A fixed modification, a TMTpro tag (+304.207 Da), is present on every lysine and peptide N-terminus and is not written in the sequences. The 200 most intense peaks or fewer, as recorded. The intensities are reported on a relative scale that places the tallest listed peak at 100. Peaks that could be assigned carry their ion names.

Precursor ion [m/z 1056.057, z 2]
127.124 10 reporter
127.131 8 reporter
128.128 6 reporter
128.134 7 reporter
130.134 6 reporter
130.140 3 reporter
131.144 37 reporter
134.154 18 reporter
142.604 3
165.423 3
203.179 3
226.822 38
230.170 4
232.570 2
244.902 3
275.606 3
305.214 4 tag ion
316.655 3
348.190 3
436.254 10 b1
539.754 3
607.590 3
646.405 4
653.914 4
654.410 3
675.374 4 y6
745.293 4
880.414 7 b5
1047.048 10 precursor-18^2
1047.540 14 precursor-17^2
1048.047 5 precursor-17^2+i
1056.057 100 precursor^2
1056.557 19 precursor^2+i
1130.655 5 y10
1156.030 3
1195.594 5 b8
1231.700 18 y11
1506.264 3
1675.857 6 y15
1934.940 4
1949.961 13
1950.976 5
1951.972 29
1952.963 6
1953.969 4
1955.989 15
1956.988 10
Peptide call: MTNNDTTLQLSSVLNR
Posterior probability: 0.90
Other candidates: n/a
PTMs: only the fixed ones | Monoisotopic mass: 2110.1013 Da | Bonds covered: 5 of 15

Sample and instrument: The proteins were cleaved with trypsin. Which instrument? Orbitrap Fusion Lumos.